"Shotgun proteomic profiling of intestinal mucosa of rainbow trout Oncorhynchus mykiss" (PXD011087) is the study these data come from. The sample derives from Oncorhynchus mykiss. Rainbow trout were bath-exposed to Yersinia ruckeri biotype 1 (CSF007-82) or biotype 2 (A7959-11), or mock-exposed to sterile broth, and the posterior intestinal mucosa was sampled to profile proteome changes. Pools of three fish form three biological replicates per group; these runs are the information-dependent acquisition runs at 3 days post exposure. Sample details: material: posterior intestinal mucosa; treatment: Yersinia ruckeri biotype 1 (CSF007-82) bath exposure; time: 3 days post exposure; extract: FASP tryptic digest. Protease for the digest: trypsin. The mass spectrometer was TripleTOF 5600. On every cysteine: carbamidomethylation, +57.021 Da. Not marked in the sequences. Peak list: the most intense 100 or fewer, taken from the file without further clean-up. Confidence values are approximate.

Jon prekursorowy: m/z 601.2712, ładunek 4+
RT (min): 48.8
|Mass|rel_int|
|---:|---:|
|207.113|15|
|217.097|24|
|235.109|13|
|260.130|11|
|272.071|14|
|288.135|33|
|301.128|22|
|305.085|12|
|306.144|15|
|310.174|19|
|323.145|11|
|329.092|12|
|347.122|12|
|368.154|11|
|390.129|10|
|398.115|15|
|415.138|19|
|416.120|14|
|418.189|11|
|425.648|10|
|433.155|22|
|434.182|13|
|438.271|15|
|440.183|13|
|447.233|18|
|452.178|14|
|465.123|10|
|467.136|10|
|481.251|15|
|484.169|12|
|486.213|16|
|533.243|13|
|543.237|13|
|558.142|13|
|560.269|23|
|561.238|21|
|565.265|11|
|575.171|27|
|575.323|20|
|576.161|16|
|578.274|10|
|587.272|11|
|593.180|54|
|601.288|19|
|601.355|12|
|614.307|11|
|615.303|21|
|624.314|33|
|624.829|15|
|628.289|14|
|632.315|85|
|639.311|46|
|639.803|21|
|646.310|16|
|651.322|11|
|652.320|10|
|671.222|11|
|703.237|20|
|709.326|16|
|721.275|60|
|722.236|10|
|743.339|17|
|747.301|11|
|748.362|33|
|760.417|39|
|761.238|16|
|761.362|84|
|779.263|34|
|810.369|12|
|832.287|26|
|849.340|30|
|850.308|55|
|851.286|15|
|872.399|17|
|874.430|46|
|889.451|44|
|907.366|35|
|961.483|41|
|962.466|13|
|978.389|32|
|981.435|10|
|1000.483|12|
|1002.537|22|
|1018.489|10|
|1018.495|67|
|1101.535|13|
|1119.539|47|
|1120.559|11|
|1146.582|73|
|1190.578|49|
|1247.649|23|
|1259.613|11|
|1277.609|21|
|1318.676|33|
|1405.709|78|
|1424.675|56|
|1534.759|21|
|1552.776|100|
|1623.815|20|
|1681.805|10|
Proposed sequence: QCGSCWAFSATGSLEGQHYKK
Posterior probability: 99%
Monoisotopic mass: 2401.0580 Da; Mass error: -0.9 ppm; Explained intensity: 38%; Bonds covered: 13 of 20; Precursor neutral mass: 2401.056 Da
Fragment matches:
272.071	b2-NH3
288.135	internal AFS-H2O
306.144	internal AFS
323.145	internal GQH
329.092	b3-NH3
415.138	b4-H2O
416.120	b4-NH3
433.155	b4
438.271	y3
465.123	internal CGSC
486.213	internal GQHY
575.171	b5-H2O
575.323	y4
576.161	b5-NH3
593.180	b5
624.314	y11²⁺
651.322	y12-NH3²⁺
760.417	y6
761.238	b6-H2O
779.263	b6
832.287	b7-H2O
850.308	b7
889.451	y7
1002.537	y8
1146.582	y10
1247.649	y11
1318.676	y12
1405.709	y13
1534.759	y14-H2O
1552.776	y14
1623.815	y15